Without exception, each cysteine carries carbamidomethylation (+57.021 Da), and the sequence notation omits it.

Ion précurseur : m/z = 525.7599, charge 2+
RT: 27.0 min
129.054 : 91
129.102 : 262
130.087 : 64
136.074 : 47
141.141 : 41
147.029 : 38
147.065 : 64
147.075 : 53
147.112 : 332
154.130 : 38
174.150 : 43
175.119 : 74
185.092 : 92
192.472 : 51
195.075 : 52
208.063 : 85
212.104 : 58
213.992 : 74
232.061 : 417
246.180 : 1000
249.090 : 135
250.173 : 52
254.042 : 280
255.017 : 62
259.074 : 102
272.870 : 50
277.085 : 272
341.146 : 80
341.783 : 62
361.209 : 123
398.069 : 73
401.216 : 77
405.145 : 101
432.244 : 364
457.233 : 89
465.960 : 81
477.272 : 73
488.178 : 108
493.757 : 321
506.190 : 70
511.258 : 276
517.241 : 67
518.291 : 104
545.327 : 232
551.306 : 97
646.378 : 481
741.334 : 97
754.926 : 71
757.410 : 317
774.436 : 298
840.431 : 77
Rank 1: M[+15.9949]EQTIADVK
Certainty: 0.99
Elemental formula: C43H75N11O17S | Monoisotopic mass: 1049.5063 Da | Precursor mass error: -1.0 ppm | Source protein: Protein CBFA2T2 (CBFA2T2, O43439) | Residues: 478-486 | Residues whose order the peaks leave open: M1-E2
Peaks accounted for:
y_1 +K	147.112
y_2 +V	246.180
y_3 +D	361.209
y_4 +A	432.244
y_5 +I	545.327
y_6 +T	646.378
y_7 +Q	774.436
b_2 +M[+15.9949]E	277.085
b_3 +Q	405.145
b_4 +T	506.190
y_1-H2O	129.102
y_1-NH3	130.087
y_7-NH3	757.410
b_2-H2O	259.074
b_3-CH4SO	341.146
b_4-H2O	488.178
a_2	249.090
prec-CH4SO^2+	493.757
prec-NH3^2+	517.241

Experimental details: The sample was taken from Homo sapiens. The digestion used trypsin. Note that fragmentation was by HCD.